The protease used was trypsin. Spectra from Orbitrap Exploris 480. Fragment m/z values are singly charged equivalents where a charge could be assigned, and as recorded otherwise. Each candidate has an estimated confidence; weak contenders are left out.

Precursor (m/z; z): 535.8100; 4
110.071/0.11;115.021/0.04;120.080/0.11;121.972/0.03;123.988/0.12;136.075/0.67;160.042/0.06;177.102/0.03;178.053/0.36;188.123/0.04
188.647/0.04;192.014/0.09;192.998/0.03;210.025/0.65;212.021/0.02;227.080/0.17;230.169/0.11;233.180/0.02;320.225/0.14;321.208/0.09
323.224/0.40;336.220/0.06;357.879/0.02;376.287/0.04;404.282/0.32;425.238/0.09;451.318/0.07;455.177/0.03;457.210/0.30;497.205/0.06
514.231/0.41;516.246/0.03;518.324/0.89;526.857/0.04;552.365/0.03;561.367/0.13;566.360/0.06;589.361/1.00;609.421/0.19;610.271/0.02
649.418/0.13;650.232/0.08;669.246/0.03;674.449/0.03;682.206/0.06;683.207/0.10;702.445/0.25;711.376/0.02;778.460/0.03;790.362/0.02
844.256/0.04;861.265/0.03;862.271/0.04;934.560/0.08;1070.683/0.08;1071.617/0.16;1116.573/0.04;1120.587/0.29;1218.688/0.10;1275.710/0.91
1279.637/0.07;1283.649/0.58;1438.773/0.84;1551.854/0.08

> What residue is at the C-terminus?
Lysine, i.e. K.

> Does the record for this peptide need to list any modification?
Yes, as follows: a TMTpro tag on the N-terminus and a TMTpro tag on K13.

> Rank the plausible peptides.
[+304.2071]-VNALYGFHREPTK[+304.2071]
Confidence: confident
Other candidates: -

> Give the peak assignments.
immonium H: 110.071
immonium F: 120.080
immonium Y: 136.075
y(6)+++: 357.879
a(1): 376.287
b(1): 404.282
y(1): 451.318
b(2): 518.324
y(2): 552.365
a(3): 561.367
b(3): 589.361
y(3): 649.418
a(4): 674.449
b(4): 702.445
y(9)-NH3++: 711.376
y(4): 778.460
y(5): 934.560
y(6): 1071.617
y(7): 1218.688
y(8): 1275.710
y(9): 1438.773
y(10): 1551.854

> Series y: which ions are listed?
y1, y2, y3, y4, y5, y6, y7, y8, y9 and y10.

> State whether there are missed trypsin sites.
1 left uncut: after R9.